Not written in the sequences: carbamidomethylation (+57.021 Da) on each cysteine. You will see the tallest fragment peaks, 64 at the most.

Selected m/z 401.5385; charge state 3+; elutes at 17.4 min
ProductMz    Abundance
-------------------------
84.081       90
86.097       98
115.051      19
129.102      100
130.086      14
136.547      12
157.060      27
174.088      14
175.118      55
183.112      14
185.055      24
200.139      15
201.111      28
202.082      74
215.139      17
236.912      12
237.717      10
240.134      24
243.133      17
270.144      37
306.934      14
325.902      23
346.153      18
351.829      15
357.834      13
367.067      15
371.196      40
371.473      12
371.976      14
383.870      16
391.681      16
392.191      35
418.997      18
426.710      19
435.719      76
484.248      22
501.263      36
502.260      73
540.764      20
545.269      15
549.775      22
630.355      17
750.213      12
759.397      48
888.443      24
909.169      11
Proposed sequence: SNIEEKTPER
Match probability: 99%
Modified residues: none | Molecular formula: C49H83N15O20 | Monoisotopic mass: 1201.5939 Da | Error: -0.2 ppm | Explained intensity: 58% | Cleavages seen: 7 of 9 | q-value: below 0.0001 | Taxon: Bacillus atrophaeus | Neutral mass: 1201.594 Da | Order taken from the database: S1-N2, P8-E9
Labelled peaks: K-NH3 immonium = 84.081, L/I immonium = 86.097, a2 = 174.088, y1 = 175.118, b2-NH3 = 185.055, y3++ = 201.111, b2 = 202.082, internal IE-CO = 215.139, internal IE = 243.133, y6-H2O++ = 371.196, y7-H2O++ = 435.719, y4-H2O = 484.248, y8++ = 501.263, y4 = 502.260, y9-NH3++ = 549.775, y5 = 630.355, y6 = 759.397, y7 = 888.443

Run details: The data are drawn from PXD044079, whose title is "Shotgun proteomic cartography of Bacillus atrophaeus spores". The sample material stems from Bacillus atrophaeus ATCC 9372. Sample conditions: strain: ATCC 9372; material: spores; extract: SDS-PAGE single band, trypsin digest. Protein cleavage by trypsin. Acquisition was done on Q Exactive HF.